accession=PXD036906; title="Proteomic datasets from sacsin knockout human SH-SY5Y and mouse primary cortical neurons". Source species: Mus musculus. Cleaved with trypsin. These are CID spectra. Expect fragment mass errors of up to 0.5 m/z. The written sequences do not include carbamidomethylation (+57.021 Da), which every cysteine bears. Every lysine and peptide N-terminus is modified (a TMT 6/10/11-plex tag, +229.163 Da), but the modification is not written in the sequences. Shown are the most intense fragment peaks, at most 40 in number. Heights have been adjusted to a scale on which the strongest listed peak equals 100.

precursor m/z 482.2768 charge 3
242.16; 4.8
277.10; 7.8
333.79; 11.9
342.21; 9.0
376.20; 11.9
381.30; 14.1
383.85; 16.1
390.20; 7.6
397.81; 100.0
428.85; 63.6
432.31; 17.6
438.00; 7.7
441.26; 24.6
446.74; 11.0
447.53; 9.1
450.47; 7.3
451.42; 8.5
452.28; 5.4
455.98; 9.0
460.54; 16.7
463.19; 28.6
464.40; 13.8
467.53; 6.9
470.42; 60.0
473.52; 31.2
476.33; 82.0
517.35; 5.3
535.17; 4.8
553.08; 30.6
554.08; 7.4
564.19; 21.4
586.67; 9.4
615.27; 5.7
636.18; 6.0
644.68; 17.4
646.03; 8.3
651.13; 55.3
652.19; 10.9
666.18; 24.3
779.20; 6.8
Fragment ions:
b3++ 277.10
b4++ 333.79
y1 376.20
y5-H2O++ 381.30
y5++ 390.20
b5++ 397.81
b6-H2O++ 432.31
b6++ 441.26
y6++ 446.74
y2 463.19
p-H2O+++ 476.33
b3 553.08
b3 iso1 554.08
y3 564.19
y4 651.13
y4 iso1 652.19
b4 666.18
y5 779.20
Possible peptides: {"EGHLQSTSK": 0.99}
Molecular formula: C56[13C]8H107N15[15N]2O20; Monoisotopic mass: 1443.8087 Da; Error: -0.1 ppm; Cleavages seen: 6 of 8; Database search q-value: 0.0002; Organism: Mus musculus; Stretches of unproven order: E1-H3